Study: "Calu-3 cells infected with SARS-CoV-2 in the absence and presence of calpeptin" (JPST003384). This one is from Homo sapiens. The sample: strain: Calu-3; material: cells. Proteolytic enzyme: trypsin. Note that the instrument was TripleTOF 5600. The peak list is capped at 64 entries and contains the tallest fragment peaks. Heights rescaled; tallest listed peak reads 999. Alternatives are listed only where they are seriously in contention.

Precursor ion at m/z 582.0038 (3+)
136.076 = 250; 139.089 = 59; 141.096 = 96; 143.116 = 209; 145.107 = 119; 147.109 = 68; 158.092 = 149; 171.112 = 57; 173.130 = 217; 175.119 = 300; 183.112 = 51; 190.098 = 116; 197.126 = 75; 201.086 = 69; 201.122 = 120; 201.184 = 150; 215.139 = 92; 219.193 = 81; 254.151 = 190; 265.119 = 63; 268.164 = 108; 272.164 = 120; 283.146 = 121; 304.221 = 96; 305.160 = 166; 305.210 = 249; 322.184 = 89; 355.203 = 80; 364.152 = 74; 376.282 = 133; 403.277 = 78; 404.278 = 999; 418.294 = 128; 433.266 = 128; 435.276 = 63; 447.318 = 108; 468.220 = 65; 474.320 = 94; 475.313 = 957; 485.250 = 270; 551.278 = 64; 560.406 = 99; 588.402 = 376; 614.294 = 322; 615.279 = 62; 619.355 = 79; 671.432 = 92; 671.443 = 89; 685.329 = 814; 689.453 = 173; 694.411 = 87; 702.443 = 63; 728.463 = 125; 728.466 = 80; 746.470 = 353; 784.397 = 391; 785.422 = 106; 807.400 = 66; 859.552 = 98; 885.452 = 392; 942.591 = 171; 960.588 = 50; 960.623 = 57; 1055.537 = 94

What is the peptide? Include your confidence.
#1 (itraq8)-VALTGLTVAEYFR | 0.99

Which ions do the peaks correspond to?
immonium Y (136.076); int(GL-CO) (143.116); y1-NH3 (158.092); int(GL) (171.112); int(TV-CO) (173.130); y1 (175.119); int(TV-H2O) (183.112); int(AE) (201.086); int(TV) (201.122); int(LT) (215.139); y2-NH3 (305.160); whole tag (305.210); y2 (322.184); int(AEY) (364.152); a1 (376.282); b1 (404.278); a2 (447.318); y3-NH3 (468.220); b2 (475.313); y3 (485.250); a3 (560.406); b3 (588.402); y4 (614.294); b4-H2O (671.443); y5 (685.329); b4 (689.453); b5-H2O (728.463); b5 (746.470); y6 (784.397); b6 (859.552); y7 (885.452); b7-H2O (942.591); b7 (960.588); y9 (1055.537)

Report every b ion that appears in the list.
b1, b2, b3, b4, b5, b6 and b7.

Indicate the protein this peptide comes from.
ATP synthase F(1) complex subunit beta, mitochondrial (ATP5F1B, P06576), residues 282 to 294.

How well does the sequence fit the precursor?
theoretical_mz=582.0031; error=+1.3 ppm.